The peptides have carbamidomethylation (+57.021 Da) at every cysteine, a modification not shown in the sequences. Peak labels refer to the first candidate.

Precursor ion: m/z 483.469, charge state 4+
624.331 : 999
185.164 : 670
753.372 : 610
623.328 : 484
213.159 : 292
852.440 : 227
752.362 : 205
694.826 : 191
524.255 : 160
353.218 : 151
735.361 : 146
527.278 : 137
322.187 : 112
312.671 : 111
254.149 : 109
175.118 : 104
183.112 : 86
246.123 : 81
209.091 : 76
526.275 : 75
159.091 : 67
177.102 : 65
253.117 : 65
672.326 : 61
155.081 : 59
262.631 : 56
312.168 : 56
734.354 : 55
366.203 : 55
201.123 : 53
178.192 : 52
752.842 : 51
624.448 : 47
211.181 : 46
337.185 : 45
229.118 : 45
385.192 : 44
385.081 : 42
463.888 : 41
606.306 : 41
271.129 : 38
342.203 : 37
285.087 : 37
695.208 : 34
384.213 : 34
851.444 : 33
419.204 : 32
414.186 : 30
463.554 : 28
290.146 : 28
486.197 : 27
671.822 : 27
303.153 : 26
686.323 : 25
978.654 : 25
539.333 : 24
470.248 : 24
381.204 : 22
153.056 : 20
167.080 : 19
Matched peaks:
m/z 155.081: b2
m/z 159.091: Imm-W
m/z 175.118: y1
m/z 262.631: y4(2+)
m/z 290.146: y2
m/z 463.554: y10(3+)
m/z 463.888: y10(3+) isotope
m/z 486.197: y7-NH3(2+)
m/z 524.255: y4
m/z 694.826: y10(2+)
Top hit: GPSWDPFRDWYPHS[Formyl]R
Reliability: low
Measured neutral mass: 1929.847 Da

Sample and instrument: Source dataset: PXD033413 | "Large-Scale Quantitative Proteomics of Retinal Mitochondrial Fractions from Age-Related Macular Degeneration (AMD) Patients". The sample under study is from Homo sapiens. Sample conditions: material: retinal pigment epithelium, organelle-enriched fraction; clinical group: no AMD (Minnesota Grading System stage 1). The peptides come from proteins digested with trypsin. Run on Orbitrap Fusion Lumos.